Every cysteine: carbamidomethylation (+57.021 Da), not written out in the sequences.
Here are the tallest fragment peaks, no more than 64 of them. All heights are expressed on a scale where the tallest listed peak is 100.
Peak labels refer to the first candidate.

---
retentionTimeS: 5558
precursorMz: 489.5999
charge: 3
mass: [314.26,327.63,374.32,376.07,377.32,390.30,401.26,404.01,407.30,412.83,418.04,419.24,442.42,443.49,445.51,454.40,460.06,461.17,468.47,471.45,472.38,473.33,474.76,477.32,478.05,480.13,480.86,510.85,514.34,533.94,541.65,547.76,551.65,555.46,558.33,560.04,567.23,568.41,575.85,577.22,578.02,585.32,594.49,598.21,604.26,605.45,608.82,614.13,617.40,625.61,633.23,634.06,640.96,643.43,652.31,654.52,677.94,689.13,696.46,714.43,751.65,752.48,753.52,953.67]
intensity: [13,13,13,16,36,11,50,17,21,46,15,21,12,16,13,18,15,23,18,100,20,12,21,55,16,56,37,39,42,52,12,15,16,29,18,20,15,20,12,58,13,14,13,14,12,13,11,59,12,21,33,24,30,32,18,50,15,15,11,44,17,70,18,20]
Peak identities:
- 314.26: y(2)+
- 401.26: y(3)+
- 514.34: y(4)+
- 643.43: y(5)+
- 714.43: y(6)+
- 407.30: y(7)++
- 654.52: b(8)+
- 377.32: b(9)++
- 412.83: b(10)++
- 477.32: b(11)++
- 533.94: b(12)++
- 577.22: b(13)++
- 696.46: y(6)-H2O+
- 468.47: b(11)-H2O++
Best match: QAGVGAAVVAELSER[Label:13C(6)15N(4)] [very strong]
Modifications: a heavy SILAC label on R15 | Monoisotopic mass: 1465.7764 Da | Mass error: +1.0 ppm | Explained intensity: 32% | Cleavages seen: 6 of 14 | Observed mass: 1465.778 Da

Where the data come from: Source organism: Staphylococcus aureus subsp. aureus str. Newman. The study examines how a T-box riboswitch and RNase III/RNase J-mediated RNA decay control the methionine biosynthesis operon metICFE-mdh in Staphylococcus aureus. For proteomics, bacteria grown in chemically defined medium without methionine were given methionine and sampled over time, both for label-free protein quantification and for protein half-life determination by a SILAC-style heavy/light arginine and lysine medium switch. Proteolytic enzyme: trypsin. The method of fragmentation was CID. Low-resolution MS/MS; allow 0.5 m/z on fragment masses.